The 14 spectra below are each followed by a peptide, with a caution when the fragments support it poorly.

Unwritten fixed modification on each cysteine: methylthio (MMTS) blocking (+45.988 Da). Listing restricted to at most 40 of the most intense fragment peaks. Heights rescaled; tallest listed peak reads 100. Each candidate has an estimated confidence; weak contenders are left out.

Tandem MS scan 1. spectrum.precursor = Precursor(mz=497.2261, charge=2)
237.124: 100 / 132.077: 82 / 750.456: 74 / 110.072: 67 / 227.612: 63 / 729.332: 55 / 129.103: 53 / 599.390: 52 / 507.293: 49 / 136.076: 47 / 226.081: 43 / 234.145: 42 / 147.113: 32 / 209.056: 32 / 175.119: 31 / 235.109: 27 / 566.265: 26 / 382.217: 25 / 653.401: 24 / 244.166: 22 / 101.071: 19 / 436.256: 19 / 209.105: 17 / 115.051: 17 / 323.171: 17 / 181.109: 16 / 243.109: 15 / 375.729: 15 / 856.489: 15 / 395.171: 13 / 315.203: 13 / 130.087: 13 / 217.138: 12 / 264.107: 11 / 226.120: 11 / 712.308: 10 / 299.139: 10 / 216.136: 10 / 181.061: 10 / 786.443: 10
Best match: TYYYNNR
Conf.: 65%
Fragment assignments: 175.12: y1; 566.27: y4; 729.33: y5; 712.31: y5-NH3; 237.12: a2; 136.08: Y immonium

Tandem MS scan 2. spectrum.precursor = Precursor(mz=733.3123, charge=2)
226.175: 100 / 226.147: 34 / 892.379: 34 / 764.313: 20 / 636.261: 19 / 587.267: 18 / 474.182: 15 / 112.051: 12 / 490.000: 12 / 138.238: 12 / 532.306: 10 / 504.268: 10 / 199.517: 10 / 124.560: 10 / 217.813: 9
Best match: SNDSGIQQSSDDGR
Conf.: 60%
Fragment assignments: 636.26: y6; 764.31: y7; 892.38: y8

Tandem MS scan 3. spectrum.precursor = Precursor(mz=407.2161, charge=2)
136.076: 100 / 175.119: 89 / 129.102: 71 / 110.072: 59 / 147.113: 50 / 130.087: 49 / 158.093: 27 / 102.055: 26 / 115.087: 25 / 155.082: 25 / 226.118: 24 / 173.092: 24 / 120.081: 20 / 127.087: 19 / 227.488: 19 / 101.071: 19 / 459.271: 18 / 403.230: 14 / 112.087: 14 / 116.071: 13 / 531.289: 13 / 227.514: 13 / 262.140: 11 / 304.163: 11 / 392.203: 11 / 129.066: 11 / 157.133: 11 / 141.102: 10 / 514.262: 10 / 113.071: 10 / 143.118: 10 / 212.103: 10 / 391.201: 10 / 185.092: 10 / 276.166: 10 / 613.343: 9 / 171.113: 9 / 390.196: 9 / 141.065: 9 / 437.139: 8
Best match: no confident match

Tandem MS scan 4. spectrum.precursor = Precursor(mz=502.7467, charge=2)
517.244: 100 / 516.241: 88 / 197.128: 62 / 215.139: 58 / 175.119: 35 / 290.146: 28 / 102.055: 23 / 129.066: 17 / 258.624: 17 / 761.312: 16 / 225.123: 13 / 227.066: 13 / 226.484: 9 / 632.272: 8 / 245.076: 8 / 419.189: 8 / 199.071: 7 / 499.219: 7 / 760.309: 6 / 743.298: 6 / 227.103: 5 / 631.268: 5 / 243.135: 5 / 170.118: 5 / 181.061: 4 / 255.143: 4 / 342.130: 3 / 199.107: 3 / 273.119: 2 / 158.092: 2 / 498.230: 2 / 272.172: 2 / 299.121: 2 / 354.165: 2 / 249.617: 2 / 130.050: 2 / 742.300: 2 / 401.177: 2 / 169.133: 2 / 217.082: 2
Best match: none found

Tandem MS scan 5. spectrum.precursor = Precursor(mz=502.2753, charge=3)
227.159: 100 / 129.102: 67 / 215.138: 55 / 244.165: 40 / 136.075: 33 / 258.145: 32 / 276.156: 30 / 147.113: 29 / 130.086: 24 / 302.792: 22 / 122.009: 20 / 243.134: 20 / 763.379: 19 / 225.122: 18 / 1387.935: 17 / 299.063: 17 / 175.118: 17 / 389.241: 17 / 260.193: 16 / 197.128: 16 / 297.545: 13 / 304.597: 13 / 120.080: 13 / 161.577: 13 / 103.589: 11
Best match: no confident match

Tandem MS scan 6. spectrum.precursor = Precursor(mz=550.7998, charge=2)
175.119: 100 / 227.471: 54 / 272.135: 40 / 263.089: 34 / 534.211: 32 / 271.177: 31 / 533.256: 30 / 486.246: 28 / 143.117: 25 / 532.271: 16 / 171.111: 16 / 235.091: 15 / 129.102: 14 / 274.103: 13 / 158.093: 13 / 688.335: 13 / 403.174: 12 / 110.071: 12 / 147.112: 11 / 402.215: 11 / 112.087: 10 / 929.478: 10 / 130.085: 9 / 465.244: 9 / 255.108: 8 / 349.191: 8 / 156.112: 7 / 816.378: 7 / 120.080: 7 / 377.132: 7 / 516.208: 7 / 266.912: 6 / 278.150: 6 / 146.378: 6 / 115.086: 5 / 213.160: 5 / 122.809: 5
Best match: no reliable match

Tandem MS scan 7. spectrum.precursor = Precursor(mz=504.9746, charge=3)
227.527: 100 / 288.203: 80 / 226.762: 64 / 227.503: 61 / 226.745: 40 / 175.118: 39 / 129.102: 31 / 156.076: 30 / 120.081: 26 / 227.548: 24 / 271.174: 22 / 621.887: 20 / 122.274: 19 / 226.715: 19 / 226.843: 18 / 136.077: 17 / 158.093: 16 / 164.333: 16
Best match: none found

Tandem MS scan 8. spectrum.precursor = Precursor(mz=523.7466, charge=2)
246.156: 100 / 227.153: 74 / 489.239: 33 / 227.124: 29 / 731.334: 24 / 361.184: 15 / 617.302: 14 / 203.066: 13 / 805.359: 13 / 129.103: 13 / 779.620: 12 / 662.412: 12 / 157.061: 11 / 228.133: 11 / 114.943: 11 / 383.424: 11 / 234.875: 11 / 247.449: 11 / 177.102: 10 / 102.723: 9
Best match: NDTVAGQGER
Conf.: 75%
Fragment assignments: 361.18: y3; 489.24: y4; 617.30: y6

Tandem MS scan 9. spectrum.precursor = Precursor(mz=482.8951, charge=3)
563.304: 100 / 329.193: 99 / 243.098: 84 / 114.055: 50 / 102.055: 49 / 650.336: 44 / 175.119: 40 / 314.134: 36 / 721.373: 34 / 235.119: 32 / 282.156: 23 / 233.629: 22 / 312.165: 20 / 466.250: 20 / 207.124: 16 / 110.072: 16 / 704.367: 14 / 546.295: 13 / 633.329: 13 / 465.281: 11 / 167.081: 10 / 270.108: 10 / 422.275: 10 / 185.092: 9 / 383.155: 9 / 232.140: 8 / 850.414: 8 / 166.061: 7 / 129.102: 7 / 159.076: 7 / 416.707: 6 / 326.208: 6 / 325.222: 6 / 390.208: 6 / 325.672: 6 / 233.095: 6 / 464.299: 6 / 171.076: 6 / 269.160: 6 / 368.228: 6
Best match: unknown

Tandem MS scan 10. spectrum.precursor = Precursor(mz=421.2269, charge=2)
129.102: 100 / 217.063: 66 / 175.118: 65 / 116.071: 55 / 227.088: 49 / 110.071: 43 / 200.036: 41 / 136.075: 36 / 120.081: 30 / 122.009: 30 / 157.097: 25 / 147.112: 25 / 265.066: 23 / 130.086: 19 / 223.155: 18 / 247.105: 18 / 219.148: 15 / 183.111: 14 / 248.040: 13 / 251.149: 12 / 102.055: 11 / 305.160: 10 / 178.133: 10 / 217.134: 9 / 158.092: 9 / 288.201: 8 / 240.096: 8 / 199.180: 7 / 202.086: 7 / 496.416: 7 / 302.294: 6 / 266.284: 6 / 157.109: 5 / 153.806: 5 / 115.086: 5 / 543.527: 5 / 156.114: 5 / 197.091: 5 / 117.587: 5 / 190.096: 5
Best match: none found

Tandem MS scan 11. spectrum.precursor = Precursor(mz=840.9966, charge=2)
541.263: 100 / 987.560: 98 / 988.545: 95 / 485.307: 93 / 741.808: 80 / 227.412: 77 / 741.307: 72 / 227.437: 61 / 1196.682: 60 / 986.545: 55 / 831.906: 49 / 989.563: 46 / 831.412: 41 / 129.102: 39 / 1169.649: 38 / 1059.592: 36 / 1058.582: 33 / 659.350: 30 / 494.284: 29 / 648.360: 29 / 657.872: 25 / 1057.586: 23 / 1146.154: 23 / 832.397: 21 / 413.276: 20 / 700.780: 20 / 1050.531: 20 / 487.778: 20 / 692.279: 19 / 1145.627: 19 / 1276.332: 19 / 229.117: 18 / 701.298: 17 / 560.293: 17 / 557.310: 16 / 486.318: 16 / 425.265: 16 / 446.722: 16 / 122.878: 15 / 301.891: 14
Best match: VTLVVGASQDIIPQLK
Conf.: 45%
Fragment assignments: 485.31: y4; 1169.65: y11; 413.28: b4; 1196.68: b12; 129.10: y1-H2O

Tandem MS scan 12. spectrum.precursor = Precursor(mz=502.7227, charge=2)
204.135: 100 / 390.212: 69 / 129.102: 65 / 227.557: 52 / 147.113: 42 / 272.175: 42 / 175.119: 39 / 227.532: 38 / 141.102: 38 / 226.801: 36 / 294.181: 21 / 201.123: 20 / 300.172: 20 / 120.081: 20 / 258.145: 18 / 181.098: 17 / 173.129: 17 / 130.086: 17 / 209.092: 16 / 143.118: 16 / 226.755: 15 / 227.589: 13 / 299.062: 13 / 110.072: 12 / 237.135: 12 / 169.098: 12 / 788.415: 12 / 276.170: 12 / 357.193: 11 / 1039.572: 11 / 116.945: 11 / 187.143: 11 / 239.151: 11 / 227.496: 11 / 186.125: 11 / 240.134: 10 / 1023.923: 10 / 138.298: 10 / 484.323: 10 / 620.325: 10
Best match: unknown

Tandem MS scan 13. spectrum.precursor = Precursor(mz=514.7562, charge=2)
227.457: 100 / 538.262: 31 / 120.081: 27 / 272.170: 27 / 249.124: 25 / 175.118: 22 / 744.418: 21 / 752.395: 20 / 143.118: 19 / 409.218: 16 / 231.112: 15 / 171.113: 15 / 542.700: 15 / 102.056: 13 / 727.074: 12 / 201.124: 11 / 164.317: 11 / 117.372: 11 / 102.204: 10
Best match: unknown

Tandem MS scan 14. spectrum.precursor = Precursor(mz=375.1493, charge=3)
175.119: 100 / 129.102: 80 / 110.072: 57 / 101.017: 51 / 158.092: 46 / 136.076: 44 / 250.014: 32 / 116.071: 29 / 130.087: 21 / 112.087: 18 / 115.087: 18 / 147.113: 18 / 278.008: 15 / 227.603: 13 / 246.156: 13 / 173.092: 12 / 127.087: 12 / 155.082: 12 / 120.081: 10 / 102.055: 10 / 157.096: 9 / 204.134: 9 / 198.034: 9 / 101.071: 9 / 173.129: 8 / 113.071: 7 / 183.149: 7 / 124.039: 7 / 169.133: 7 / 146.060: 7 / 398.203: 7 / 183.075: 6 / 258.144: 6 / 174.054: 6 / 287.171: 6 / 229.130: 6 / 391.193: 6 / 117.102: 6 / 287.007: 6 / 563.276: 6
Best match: no reliable match

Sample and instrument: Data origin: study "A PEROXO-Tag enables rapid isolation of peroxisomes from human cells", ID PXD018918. Source species: Homo sapiens. Sample conditions: strain: HEK293T; material: whole-cell lysate; extract: none (whole-cell digest); pool: Control-PEROXO and HA-PEROXO cells combined, high pH fractionated. Cleavage enzyme: trypsin. MS instrument: Q Exactive HF-X.